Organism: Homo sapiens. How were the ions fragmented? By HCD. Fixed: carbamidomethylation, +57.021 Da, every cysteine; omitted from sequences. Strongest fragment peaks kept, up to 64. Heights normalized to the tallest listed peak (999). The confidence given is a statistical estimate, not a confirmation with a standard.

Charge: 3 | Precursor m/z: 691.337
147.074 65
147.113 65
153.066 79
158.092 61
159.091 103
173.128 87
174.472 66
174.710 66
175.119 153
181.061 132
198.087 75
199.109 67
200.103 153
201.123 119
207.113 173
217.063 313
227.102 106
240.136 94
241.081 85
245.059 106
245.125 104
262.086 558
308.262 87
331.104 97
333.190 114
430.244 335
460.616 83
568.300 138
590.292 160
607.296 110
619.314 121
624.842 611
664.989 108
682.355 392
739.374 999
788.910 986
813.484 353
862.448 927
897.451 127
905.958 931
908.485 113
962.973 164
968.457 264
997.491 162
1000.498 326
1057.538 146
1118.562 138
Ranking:
- M(ox)NSFVNDIFERIAGEASR [0.99]
Formula: C88H138N26O30S
Calculated mass: 2070.9793 Da
Precursor neutral mass: 2070.989 Da
Explained peaks: 158.092 y1-NH3, 175.119 y1, 198.087 b2-CH4SO, 245.059 b2-NH3, 245.125 y2-NH3, 262.086 b2, 331.104 b3-H2O, 333.190 y3, 430.244 y8^2, 568.300 y10^2, 590.292 y6, 624.842 y11^2, 682.355 y12^2, 739.374 y13^2, 788.910 y14^2, 862.448 y15^2, 897.451 y16-NH3^2, 905.958 y16^2, 962.973 y17^2, 1118.562 y10-NH3